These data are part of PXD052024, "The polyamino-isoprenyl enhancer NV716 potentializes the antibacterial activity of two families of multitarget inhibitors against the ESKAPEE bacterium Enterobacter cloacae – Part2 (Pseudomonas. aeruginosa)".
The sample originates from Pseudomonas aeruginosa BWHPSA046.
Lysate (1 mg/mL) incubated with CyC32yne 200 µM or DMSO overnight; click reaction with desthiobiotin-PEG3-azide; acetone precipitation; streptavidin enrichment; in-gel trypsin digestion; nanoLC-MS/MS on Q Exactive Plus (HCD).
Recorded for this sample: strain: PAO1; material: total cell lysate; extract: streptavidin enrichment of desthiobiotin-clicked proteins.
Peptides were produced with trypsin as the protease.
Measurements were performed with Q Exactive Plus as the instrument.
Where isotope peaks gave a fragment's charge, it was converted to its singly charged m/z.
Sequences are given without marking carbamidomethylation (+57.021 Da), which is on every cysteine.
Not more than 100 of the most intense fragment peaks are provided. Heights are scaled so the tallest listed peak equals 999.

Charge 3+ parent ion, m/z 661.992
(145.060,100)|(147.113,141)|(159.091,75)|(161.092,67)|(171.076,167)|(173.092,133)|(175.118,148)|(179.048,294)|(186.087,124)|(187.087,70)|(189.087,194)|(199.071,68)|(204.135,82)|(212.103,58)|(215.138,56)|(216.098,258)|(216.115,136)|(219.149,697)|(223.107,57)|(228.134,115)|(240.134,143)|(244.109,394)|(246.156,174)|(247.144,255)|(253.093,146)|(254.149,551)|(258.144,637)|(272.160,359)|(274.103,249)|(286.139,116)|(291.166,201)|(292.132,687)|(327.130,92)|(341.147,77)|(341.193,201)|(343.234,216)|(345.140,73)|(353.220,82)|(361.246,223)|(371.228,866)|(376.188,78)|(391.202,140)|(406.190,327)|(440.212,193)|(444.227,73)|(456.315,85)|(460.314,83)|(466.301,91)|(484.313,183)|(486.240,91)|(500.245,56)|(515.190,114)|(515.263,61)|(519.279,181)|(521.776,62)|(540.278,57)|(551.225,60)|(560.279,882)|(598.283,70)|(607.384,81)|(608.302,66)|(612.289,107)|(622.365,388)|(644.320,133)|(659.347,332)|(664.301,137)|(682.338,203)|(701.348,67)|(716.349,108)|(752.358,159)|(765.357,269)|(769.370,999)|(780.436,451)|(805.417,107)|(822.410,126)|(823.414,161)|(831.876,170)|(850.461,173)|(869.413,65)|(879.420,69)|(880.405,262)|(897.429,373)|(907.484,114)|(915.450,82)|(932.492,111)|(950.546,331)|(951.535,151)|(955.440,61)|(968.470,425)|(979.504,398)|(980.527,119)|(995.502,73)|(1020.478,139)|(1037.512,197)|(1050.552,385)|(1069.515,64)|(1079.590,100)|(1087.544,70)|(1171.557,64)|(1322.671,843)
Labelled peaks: 147.113 (y1 +K); 204.135 (y2 +G); 291.166 (y3 +S); 406.190 (y4 +D); 519.279 (y5 +L); 682.338 (y6 +Y); 769.370 (y7 +S); 897.429 (y8 +Q); 968.470 (y9 +A); 1069.515 (y10 +T); 869.413 (y16++); 247.144 (b2 +FV); 376.188 (b3 +E); 716.349 (b6 +KPD); 915.450 (b8 +QA); 1087.544 (b10 +TA); 608.302 (b11++ +Q); 752.358 (y7-NH3); 879.420 (y8-H2O); 880.405 (y8-NH3); 440.212 (y8-H2O++); 500.245 (b9-NH3++); 219.149 (a2); 341.147 (internal PDQ)
Sequence: FVEKPDQATAQSYLDSGK
Conf.: secure
PTMs: none
Molecular formula: C87H134N22O31
Cleavages seen: 13 of 17
Observed mass: 1982.954 Da
Stretches of unproven order: F1-V2, K4-D6, Q7-A8